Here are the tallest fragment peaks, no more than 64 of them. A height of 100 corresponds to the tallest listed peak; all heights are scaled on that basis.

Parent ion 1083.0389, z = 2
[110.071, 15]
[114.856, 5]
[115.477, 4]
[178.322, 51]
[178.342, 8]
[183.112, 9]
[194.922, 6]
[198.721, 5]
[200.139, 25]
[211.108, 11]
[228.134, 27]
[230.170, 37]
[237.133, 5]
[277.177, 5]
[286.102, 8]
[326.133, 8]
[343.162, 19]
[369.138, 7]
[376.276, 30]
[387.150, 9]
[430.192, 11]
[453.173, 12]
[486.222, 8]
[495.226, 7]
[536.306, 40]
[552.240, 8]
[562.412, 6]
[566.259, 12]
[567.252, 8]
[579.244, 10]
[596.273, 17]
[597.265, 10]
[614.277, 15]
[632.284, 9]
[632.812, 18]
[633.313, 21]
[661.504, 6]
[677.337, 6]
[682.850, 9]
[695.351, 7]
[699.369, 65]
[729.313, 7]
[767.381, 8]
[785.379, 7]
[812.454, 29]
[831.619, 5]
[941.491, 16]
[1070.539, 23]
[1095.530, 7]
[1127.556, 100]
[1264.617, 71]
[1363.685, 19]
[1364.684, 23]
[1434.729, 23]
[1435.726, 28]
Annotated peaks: 376.276 [y1 +K(+229.16)] | 536.306 [y2 +C(+57.02)] | 699.369 [y3 +Y] | 812.454 [y4 +I] | 941.491 [y5 +E] | 1070.539 [y6 +E] | 1127.556 [y7 +G] | 1264.617 [y8 +H] | 632.812 [y8(2+)] | 1363.685 [y9 +V] | 1434.729 [y10 +A] | 228.134 [b2 +NL] | 343.162 [b3 +D] | 430.192 [b4 +S] | 632.284 [b6 +TT] | 1095.530 [b11] | 211.108 [b2-NH3] | 326.133 [b3-NH3] | 614.277 [b6-H2O] | 200.139 [a2] | 237.133 [internal-VH] | 453.173 [internal-HGEE] | 110.071 [immonium H] | 230.170 [whole tag] | 633.313 [y8(2+) 13C] | 1364.684 [y9 13C] | 1435.726 [y10 13C]
Possible identities:
1) NLDSTTVAVHGEEIYC(+57.02)K(+229.16)	99%
Elemental formula: C90[13C]4H150N23[15N]O32S | Theoretical neutral mass: 2164.0673 Da | Bond coverage: 14 of 16 | Protein: Cysteine and glycine-rich protein 1 (CSRP1, P21291) | Location: 43-59 | Species: Homo sapiens | Neutral mass: 2164.063 Da | Order not shown by the fragments: N1-L2

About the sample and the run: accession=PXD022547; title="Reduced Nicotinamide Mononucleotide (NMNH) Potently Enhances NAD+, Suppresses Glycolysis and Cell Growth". Taxon: Homo sapiens. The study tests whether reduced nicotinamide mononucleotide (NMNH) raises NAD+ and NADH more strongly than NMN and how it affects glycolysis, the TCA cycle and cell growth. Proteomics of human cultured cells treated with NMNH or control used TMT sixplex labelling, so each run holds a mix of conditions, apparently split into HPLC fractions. Recorded for this sample: material: cultured cells. Protease: trypsin. Instrument: Orbitrap Fusion Lumos (fragmentation by HCD).